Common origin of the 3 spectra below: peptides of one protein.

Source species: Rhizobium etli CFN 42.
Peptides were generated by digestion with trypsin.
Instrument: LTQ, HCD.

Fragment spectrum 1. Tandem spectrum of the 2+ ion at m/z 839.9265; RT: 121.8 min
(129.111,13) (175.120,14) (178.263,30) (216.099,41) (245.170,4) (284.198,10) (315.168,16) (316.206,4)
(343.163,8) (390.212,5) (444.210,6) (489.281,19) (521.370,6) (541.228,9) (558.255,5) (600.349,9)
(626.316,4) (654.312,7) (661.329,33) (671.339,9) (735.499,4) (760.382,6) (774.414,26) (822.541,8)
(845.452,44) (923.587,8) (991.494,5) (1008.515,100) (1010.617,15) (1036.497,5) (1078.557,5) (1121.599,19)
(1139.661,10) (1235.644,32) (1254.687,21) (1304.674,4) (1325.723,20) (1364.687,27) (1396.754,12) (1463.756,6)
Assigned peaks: y(1) +R at 175.120, y(3) +TN at 390.212, y(4) +V at 489.281, y(6) +GD at 661.329, y(7) +L at 774.414, y(8) +A at 845.452, y(9) +Y at 1008.515, y(10) +I at 1121.599, y(11) +N at 1235.644, y(12) +E at 1364.687, y(13) +V at 1463.756, b(2) +TN at 216.099, b(3) +V at 315.168, b(4) +E at 444.210, b(5) +N at 558.255, b(6) +I at 671.339, y(9)-NH3 at 991.494, b(5)-NH3 at 541.228, b(6)-NH3 at 654.312, internal NVE at 343.163
Candidates: {"TNVENIYALGDVTNR": "99%"}

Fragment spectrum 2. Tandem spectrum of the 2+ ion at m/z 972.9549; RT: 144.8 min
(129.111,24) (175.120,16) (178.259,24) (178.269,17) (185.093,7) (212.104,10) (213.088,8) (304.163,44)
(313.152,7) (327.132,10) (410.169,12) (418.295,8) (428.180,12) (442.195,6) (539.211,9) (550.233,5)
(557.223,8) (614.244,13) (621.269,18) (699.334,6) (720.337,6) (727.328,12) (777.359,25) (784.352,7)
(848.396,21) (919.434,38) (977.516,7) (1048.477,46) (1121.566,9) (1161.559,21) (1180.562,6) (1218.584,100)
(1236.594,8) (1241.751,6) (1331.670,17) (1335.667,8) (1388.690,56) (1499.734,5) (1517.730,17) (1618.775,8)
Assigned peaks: y(1) +R at 175.120, y(2) +E at 304.163, y(4) +MD at 550.233, y(5) +A at 621.269, y(6) +V at 720.337, y(7) +G at 777.359, y(8) +A at 848.396, y(9) +A at 919.434, y(10) +E at 1048.477, y(11) +L at 1161.559, y(12) +G at 1218.584, y(13) +L at 1331.670, y(14) +G at 1388.690, y(15) +E at 1517.730, y(16) +T at 1618.775, b(2) +DP at 213.088, b(3) +N at 327.132, b(4) +T at 428.180, b(5) +E at 557.223, b(6) +G at 614.244, b(7) +L at 727.328, b(8) +G at 784.352, y(15)-H2O at 1499.734, b(4)-H2O at 410.169, b(5)-H2O at 539.211, a(2) at 185.093, a(7) at 699.334, internal PN at 212.104, internal PNT at 313.152, internal PNTE at 442.195
Candidates: {"DPNTEGLGLEAAGVAMDER": "99%"}

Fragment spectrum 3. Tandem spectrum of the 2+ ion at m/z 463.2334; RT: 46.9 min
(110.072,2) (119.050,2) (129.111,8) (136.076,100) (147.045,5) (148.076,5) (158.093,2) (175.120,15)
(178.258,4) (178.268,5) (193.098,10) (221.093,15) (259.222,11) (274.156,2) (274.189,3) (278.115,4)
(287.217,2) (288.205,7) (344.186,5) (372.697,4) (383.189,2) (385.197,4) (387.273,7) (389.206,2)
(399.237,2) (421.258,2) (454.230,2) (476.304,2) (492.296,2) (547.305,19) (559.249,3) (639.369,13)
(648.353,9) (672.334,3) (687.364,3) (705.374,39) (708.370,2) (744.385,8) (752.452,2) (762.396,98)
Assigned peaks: y(1) +R at 175.120, y(2) +I at 288.205, y(3) +V at 387.273, y(4) +C[Carbamidomethyl] at 547.305, y(4)²⁺ at 274.156, y(5) +T at 648.353, y(6) +G at 705.374, y(7) +G at 762.396, b(2) +YG at 221.093, b(3) +G at 278.115, y(1)-NH3 at 158.093, y(6)-H2O at 687.364, y(6)-H2O²⁺ at 344.186, y(7)-H2O at 744.385, y(7)-H2O²⁺ at 372.697, a(2) at 193.098, precursor-H2O²⁺ at 454.230, immonium Y at 136.076
Candidates: {"YGGTC[Carbamidomethyl]VIR": "99%"}

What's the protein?
Glutathione reductase (gor, Q2K7M9).

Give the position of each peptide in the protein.
YGGTCVIR (39-46), DPNTEGLGLEAAGVAMDER (266-284), TNVENIYALGDVTNR (295-309).

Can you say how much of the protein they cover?
Coverage = 42/461 residues = 9%.